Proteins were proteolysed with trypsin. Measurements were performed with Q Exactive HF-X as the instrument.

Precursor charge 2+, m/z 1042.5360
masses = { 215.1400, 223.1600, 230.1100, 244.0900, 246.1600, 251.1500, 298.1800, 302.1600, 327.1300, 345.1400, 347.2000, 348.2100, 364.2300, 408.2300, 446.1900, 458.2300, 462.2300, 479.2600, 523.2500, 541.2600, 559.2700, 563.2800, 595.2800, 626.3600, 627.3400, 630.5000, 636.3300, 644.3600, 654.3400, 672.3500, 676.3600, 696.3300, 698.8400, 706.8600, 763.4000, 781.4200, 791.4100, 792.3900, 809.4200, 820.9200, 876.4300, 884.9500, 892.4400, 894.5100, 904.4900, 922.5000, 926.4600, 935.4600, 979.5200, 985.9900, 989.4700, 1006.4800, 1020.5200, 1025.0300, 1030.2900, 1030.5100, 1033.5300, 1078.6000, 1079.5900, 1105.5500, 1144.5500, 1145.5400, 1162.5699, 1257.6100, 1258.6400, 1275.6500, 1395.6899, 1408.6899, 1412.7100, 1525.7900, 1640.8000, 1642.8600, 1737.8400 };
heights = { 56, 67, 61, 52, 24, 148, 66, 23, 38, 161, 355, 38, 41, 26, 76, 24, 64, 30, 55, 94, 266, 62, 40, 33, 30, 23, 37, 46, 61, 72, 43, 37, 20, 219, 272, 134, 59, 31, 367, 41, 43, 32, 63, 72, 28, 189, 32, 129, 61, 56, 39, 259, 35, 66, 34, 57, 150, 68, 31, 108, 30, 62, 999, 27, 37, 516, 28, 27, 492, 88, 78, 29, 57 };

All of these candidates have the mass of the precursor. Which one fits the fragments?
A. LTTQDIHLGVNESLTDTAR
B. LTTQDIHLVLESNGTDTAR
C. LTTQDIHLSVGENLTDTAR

A, sequence LTTQDIHLGVNESLTDTAR.

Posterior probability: 99%
Fragment ions: 215.1400 [b2] | 246.1600 [y2] | 251.1500 [IH internal] | 298.1800 [b3-18] | 327.1300 [TQD-18 internal] | 345.1400 [TQD internal] | 347.2000 [y3] | 446.1900 [TTQD internal] | 462.2300 [y4] | 479.2600 [DIHL internal] | 541.2600 [b5-18] | 559.2700 [b5] | 563.2800 [y5] | 644.3600 [a6] | 654.3400 [b6-18] | 672.3500 [b6] | 676.3600 [y6] | 696.3300 [b13-17^2] | 706.8600 [y13^2] | 763.4000 [y7] | 781.4200 [a7] | 791.4100 [b7-18] | 792.3900 [b7-17] | 809.4200 [b7] | 820.9200 [y15^2] | 876.4300 [y16-17^2] | 884.9500 [y16^2] | 892.4400 [y8] | 894.5100 [a8] | 904.4900 [b8-18] | 922.5000 [b8] | 926.4600 [y17-18^2] | 935.4600 [y17^2] | 979.5200 [b9] | 985.9900 [y18^2] | 989.4700 [y9-17] | 1006.4800 [y9] | 1033.5300 [precursor-18^2] | 1078.6000 [b10] | 1105.5500 [y10] | 1144.5500 [y11-18] | 1145.5400 [y11-17] | 1162.5699 [y11] | 1258.6400 [y12-17] | 1275.6500 [y12] | 1395.6899 [y13-17] | 1408.6899 [b13] | 1412.7100 [y13] | 1525.7900 [y14] | 1640.8000 [y15] | 1737.8400 [b16]